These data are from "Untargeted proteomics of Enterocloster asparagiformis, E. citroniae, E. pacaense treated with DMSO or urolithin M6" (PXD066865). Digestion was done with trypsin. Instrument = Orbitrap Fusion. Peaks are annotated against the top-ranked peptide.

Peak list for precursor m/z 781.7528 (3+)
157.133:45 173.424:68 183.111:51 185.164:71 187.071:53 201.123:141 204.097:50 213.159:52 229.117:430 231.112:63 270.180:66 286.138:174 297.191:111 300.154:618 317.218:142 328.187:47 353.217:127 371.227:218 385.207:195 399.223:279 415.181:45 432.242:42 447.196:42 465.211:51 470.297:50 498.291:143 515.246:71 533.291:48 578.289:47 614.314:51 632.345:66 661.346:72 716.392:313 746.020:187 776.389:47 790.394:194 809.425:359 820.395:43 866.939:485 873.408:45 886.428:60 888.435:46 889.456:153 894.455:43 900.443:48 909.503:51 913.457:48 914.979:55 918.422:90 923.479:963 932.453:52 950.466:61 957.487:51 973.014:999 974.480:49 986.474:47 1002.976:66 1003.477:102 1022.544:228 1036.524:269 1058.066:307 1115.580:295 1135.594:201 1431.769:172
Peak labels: 317.22 [y(3) +GLK]; 432.24 [y(4) +D]; 533.29 [y(5) +T]; 661.35 [y(6) +Q]; 790.39 [y(7) +E]; 889.46 [y(8) +V]; 1036.52 [y(9) +F]; 1135.59 [y(10) +V]; 632.35 [y(11)^2+ +K]; 1431.77 [y(13) +PA]; 716.39 [y(13)^2+]; 809.43 [y(15)^2+ +GE]; 866.94 [y(16)^2+ +D]; 923.48 [y(17)^2+ +I]; 973.01 [y(18)^2+ +V]; 1022.54 [y(19)^2+ +V]; 1058.07 [y(20)^2+ +A]; 1115.58 [y(21)^2+ +D]; 229.12 [b(2) +ID]; 300.15 [b(3) +A]; 399.22 [b(4) +V]; 498.29 [b(5) +V]; 894.46 [b(9)-18]; 201.12 [a(2)]; 371.23 [a(4)]; 470.30 [a(5)]; 185.16 [int(VI-28)]; 187.07 [int(DA)]; 213.16 [int(VI)]; 270.18 [int(AVV)]; 286.14 [int(DAV)]; 297.19 [int(PAK)]; 328.19 [int(VID)]; 385.21 [int(DAVV)]; 415.18 [int(IDGE)]
Top hit: IDAVVIDGEPAKVFVEQTDGLK
Reliability: 99%
Formula: C105H171N25O35
Theoretical neutral mass: 2342.2369 Da
Precursor mass error: -0.2 ppm
Share of listed intensity explained: 82%
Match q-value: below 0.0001
From protein: ABC transporter, substrate-binding protein, family 3 (CLOSTASPAR_04848, C0D6F1)
Order not shown by the fragments: G8-E9, P10-A11, G20-K22